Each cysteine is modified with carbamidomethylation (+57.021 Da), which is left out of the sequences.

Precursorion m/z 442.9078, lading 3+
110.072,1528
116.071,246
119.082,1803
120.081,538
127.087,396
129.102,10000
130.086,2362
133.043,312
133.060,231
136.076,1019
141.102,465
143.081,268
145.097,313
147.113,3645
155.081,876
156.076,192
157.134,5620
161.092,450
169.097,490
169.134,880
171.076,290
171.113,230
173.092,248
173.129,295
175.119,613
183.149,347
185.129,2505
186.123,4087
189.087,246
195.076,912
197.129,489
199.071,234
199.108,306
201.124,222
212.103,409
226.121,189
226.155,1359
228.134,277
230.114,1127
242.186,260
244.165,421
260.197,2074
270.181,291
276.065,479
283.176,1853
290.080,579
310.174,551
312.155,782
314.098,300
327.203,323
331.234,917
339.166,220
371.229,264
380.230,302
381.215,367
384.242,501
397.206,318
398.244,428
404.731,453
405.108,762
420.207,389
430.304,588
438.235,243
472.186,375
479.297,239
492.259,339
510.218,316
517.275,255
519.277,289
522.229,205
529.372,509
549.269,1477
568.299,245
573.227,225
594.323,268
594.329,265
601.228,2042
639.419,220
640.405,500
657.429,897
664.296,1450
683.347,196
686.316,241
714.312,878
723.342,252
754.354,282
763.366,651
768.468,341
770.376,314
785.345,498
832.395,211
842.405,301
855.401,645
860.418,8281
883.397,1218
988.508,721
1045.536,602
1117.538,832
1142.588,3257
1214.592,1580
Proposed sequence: LAPGKPVDCEIK
Certainty: high, 99%
Elemental formula: C58H99N15O18S
Precursor error: +0.2 ppm
Bond coverage: 9 of 11
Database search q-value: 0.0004
Organism: Spodoptera frugiperda
Peptide ends: one end was not made by the enzyme
Order not shown by the fragments: L1-A2, C9-E10
What each peak is: 129.102 (y1-H2O+), 860.418 (y7+), 157.134 (a2+), 147.113 (y1+), 1142.588 (y10+), 185.129 (b2+), 130.086 (y1-NH3+), 260.197 (y2+), 601.228 (int(PVDCE)), 283.176 (int(PGK)), 549.269 (y4+), 664.296 (y5+), 714.312 (int(PVDCEI)), 312.155 (int(PVD)), 405.108 (int(DCE)), 988.508 (y8+), 763.366 (y6+), 1045.536 (y9+), 472.186 (int(PVDC)), 381.215 (b8-NH3++), 133.043 (imm C(cam)), 380.230 (int(PGKP)), 842.405 (y7-H2O+), 594.323 (int(PGKPVD)), 371.229 (y3-H2O+), 242.186 (y2-H2O+), 479.297 (int(PGKPV))

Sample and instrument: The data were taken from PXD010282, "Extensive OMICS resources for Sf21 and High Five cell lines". Organisms in this study: Spodoptera frugiperda and Trichoplusia ni. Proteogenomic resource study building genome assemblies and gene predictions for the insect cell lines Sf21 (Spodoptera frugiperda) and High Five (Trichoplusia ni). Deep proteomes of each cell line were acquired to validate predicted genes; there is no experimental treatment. Recorded for this sample: strain: Sf21; material: cells; extract: tryptic peptides, high pH reversed-phase prefractionated; method: MaxQuant Andromeda peak list, HCD FTMS. Digested with trypsin. Multiply charged fragments may be listed at their singly charged m/z, since the data were charge-deconvoluted.